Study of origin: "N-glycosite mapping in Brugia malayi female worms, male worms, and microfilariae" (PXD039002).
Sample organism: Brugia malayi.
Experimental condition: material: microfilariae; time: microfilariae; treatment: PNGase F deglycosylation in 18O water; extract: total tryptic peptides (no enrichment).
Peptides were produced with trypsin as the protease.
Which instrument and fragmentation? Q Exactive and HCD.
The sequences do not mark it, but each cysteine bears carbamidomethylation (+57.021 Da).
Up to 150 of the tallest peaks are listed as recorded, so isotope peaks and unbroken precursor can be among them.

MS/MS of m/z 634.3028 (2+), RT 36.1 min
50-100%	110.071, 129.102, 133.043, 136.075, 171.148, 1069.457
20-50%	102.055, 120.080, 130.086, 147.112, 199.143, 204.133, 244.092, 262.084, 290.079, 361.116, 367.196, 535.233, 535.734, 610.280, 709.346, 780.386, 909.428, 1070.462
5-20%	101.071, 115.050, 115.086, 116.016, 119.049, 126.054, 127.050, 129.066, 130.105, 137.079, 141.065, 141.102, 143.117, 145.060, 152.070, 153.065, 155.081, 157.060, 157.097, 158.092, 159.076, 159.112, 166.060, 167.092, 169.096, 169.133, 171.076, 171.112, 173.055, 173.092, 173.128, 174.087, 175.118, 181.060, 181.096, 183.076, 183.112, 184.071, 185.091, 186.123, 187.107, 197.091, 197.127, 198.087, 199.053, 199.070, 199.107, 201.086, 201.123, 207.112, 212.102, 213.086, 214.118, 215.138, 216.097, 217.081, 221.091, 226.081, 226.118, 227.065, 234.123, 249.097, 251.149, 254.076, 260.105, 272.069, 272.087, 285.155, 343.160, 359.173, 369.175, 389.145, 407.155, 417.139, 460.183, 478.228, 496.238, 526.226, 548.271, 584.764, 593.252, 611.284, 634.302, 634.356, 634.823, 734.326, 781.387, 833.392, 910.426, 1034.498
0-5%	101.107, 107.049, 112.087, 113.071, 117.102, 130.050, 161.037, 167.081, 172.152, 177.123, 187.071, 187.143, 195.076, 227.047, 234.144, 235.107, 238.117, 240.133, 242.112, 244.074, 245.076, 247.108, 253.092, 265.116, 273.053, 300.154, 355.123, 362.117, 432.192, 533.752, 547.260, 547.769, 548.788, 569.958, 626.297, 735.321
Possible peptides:
- VVCEAVNEYGK: near certain
Intensity explained: 51%; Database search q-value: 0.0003; Measured neutral mass: 1266.591 Da; Residues whose order the peaks leave open: none
Annotated peaks: imm(K) 101.107 | imm(E) 102.055 | y1-H2O 129.102 | y1-NH3 130.086 | y1-H2O M+1 130.105 | imm(C(cam)) 133.043 | imm(Y) 136.075 | imm(Y) M+1 137.079 | y1 147.112 | a2 171.148 | a2 M+1 172.152 | y2-H2O 186.123 | y2-NH3 187.107 | b2 199.143 | y2 204.133 | int(AVN) 285.155 | int(EAV) 300.154 | int(VNE) 343.160 | b3 359.173 | int(CEA) 361.116 | int(CEA) M+1 362.117 | y3 367.196 | int(VCE) 389.145 | int(NEY) 407.155 | int(VCEA) 460.183 | y4-H2O 478.228 | y4 496.238 | y9-H2O++ 526.226 | y9++ 535.233 | y9++ M+1 535.734 | y10++ 584.764 | y5-NH3 593.252 | y5 610.280 | y5 M+1 611.284 | parent++ 634.302 | y6 709.346 | y7 780.386 | y7 M+1 781.387 | y8 909.428 | y8 M+1 910.426 | y9 1069.457 | y9 M+1 1070.462